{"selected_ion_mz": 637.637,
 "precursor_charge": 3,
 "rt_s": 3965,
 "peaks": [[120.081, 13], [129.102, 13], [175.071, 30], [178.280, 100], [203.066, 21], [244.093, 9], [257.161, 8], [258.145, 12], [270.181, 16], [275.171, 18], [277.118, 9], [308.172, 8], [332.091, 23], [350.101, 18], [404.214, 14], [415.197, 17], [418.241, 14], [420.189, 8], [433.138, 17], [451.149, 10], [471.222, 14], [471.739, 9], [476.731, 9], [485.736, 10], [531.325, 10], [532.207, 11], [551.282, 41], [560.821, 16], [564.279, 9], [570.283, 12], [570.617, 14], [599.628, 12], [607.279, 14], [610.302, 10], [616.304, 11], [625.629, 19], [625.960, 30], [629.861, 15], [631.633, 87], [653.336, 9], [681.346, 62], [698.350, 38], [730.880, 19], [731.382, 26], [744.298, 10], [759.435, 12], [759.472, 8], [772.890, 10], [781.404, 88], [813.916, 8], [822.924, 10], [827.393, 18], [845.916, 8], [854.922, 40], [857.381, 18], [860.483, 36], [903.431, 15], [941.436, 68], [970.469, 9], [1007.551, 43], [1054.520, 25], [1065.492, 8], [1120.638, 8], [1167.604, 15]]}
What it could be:
#1 DSM(ox)TVGHIINEFFEQK (confidence 0.99)
Modifications: oxidation on M3
Molecular formula: C84H127N21O28S
Share of listed intensity explained: 68%
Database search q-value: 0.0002
Precursor neutral mass: 1909.889 Da
Explained peaks:
| m/z | ion |
|---|---|
| 275.171 | y2 |
| 404.214 | y3 |
| 551.282 | y4 |
| 698.350 | y5 |
| 827.393 | y6 |
| 941.436 | y7 |
| 471.222 | y7^2 |
| 1054.520 | y8 |
| 1167.604 | y9 |
| 681.346 | y11^2 |
| 730.880 | y12^2 |
| 781.404 | y13^2 |
| 854.922 | y14^2 |
| 570.283 | y14^3 |
| 203.066 | b2 |
| 350.101 | b3 |
| 451.149 | b4 |
| 744.298 | b7 |
| 857.381 | b8 |
| 970.469 | b9 |
| 485.736 | b9^2 |
| 607.279 | b11^2 |
| 129.102 | y1-18 |
| 257.161 | y2-18 |
| 258.145 | y2-17 |
| 772.890 | y13-17^2 |
| 822.924 | y14-64^2 |
| 845.916 | y14-18^2 |
| 332.091 | b3-18 |
| 433.138 | b4-18 |
| 532.207 | b5-18 |
| 420.189 | b8-18^2 |
| 476.731 | b9-18^2 |
| 175.071 | a2 |
| 616.304 | prec-64^3 |
| 631.633 | prec-18^3 |
| 244.093 | int NE |
| 277.118 | int EF |
| 308.172 | int GHI |
| 120.081 | Imm-F |
| 570.617 | y14^3+i |
| 731.382 | y12^2+i |

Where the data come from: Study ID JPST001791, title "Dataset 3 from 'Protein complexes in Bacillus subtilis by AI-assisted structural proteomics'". The material is from Bacillus subtilis subsp. subtilis str. 168. Conditions of this sample: strain: 168; material: cells, soluble proteome; treatment: in-cell crosslinking with DSSO; extract: crosslinked peptides enriched by cation exchange and size exclusion chromatography. Digestion of the proteins employed trypsin. The peptides were measured on Orbitrap Fusion Lumos.